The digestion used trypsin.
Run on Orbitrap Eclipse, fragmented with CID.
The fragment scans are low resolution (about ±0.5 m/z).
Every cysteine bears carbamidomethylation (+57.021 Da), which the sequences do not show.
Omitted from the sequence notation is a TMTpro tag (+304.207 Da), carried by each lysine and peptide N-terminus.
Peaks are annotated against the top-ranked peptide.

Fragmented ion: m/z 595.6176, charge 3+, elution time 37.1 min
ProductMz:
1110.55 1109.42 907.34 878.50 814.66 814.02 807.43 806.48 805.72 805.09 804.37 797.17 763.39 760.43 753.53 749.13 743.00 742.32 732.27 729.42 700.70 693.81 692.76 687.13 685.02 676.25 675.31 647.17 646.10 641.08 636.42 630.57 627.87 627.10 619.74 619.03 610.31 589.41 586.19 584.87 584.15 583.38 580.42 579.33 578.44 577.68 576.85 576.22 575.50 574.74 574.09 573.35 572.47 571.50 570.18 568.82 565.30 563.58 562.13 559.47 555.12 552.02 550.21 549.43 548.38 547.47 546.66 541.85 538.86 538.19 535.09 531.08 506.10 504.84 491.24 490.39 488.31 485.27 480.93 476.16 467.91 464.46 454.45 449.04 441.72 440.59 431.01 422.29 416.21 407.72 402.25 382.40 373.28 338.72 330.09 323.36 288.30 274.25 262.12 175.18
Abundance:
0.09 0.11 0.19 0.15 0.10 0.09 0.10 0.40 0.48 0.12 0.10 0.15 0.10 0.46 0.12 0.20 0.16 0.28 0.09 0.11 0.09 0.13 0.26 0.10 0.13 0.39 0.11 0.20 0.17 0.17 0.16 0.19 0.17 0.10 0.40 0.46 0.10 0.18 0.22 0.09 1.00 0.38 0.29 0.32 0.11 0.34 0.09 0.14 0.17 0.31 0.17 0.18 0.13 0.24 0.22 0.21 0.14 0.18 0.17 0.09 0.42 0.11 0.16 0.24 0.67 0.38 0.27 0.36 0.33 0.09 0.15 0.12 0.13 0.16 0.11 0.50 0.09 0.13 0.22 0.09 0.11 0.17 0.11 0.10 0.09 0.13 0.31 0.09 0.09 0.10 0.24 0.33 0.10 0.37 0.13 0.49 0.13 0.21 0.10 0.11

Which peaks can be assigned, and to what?
175.18 [y1 +R] | 288.30 [y2 +L] | 402.25 [y3 +N] | 760.43 [y6 +NDE] | 907.34 [y7 +F] | 454.45 [y7++] | 1109.42 [y9 +SS(+27.99)] | 555.12 [y9++] | 619.74 [y10++ +E] | 547.47 [b3 +GNA] | 676.25 [b4 +E] | 763.39 [b5 +S] | 878.50 [b6 +S(+27.99)] | 627.87 [b9++ +FND] | 805.72 [b12++ +ENL] | 431.01 [b6-H2O++] | 619.03 [b9-H2O++] | 1110.55 [y9 M+1]

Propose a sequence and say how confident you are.
GNAESS(+27.99)FNDENLR
Probability correct: 85%
Could also be: GNAES(+27.99)SFNDENLR (5%)
The site of the modification is ambiguous.

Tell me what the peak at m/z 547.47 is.
For m/z 547.47, the assignment is b3: the first 3 residues (GNA), charge 1+.